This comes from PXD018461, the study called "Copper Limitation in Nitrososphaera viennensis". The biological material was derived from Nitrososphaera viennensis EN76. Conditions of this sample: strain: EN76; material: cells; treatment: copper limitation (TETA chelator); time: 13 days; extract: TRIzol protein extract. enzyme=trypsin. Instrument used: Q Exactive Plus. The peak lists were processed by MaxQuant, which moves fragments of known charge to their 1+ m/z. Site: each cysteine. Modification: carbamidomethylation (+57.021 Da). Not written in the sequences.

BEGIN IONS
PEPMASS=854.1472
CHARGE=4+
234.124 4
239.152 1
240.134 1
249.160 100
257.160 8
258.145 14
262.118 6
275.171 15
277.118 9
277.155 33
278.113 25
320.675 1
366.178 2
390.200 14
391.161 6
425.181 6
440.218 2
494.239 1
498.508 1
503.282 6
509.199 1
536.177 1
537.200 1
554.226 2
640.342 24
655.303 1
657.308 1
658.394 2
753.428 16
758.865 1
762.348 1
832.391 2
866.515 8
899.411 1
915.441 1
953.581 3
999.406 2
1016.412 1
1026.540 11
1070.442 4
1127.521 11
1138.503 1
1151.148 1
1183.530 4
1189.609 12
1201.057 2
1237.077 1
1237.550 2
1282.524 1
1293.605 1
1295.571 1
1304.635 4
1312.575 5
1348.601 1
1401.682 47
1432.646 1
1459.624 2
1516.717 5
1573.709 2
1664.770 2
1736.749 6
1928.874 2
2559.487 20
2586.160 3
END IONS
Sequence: YIYNFELANDDKTYFDPDYCIIHLDQK
Conf.: 99%
Other contenders: n/a
Modified residues: only the fixed ones | Elemental formula: C157H221N35O49S | Theoretical neutral mass: 3412.5598 Da | Precursor mass error: -0.0 ppm | Share of listed intensity explained: 81% | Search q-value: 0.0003 | Protein match: Putative digeranylgeranylglycerophospholipid reductase (NVIE_012510, A0A060HFV5) | Taxon: Nitrososphaera viennensis | Residues whose order the peaks leave open: Y1-I2, N4-Y14, Q26-K27
Peak annotations:
249.160  a2
1401.682  y11
277.155  b2
278.113  int YN
640.342  y5
753.428  y6
275.171  y2
258.145  y2-17
390.200  y3
1189.609  y9
1026.540  y8
277.118  int FE
866.515  y7
257.160  y2-18
262.118  int NF
503.282  y4
391.161  int NFE
425.181  int YNF
1516.717  y12
234.124  int NF-28
1304.635  y10
554.226  int YNFE
366.178  int HLD
832.391  y13^2
440.218  b3
758.865  y12^2
494.239  int HLDQ
762.348  int PDYCII
1348.601  y22-17^2
320.675  y5^2